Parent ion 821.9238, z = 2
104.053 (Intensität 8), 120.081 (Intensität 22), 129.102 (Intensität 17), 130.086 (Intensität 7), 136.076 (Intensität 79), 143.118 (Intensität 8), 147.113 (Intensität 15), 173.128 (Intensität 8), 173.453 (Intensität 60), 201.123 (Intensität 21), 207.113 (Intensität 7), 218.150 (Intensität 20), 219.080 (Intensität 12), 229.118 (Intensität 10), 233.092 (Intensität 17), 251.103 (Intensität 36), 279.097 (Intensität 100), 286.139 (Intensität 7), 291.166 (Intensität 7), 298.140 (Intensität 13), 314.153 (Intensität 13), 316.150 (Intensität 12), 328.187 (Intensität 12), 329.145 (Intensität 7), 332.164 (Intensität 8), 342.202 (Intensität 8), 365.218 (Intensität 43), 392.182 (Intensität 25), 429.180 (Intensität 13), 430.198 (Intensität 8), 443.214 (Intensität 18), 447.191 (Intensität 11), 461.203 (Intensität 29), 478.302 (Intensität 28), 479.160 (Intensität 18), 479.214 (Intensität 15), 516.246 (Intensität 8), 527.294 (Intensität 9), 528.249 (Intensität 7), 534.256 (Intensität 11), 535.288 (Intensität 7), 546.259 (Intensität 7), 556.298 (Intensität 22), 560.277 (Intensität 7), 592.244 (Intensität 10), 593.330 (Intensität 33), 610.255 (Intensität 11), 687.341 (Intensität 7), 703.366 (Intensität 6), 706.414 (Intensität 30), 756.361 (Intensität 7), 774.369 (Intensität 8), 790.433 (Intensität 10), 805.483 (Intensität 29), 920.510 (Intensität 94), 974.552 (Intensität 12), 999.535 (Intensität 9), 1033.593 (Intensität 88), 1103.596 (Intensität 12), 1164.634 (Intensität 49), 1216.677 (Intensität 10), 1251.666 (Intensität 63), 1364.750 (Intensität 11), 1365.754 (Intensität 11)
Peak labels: 147.11 = y1 +K | 218.15 = y2 +A | 365.22 = y3 +F | 478.30 = y4 +I | 593.33 = y5 +D | 706.41 = y6 +I | 805.48 = y7 +V | 920.51 = y8 +D | 1033.59 = y9 +I | 1164.63 = y10 +M | 1251.67 = y11 +S | 1364.75 = y12 +L | 279.10 = b2 +YD | 392.18 = b3 +L | 479.21 = b4 +S | 610.26 = b5 +M | 129.10 = y1-H2O | 130.09 = y1-NH3 | 201.12 = y2-NH3 | 461.20 = b4-H2O | 592.24 = b5-H2O | 251.10 = a2 | 219.08 = internal SM | 229.12 = internal DL | 298.14 = internal DLS-H2O | 314.15 = internal LSM-H2O | 316.15 = internal DLS | 328.19 = internal IDV | 332.16 = internal LSM | 342.20 = internal IDI | 443.21 = internal DVID | 447.19 = internal DLSM | 104.05 = M immonium | 120.08 = F immonium | 136.08 = Y immonium | 1365.75 = y12 isotope
Peptide: YDLSMIDVIDIFAK
Conf.: very high, 99%
Other possibilities: none found
Calculated monoisotopic mass: 1641.8324 Da
Error: +0.4 ppm
Share of listed intensity explained: 76%
Bond coverage: 12 of 13
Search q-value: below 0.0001
Taxon: Sulfurospirillum multivorans
Order taken from the database: Y1-D2
Probable co-eluting peptide: AVDAALEAISEALVSGK (2+), giving 286.14 = b3 | 291.17 = y3 | 790.43 = y8 | 974.55 = y10 | 1103.60 = y11 | 1216.68 = y12

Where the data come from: The study's record names Sulfurospirillum multivorans and Sulfurospirillum cavolei NBRC 109482. Experimental condition: material: cells; extract: crude extract, short SDS gel cleanup. Protease used: trypsin. The instrument was Orbitrap Fusion, and the fragmentation method was HCD.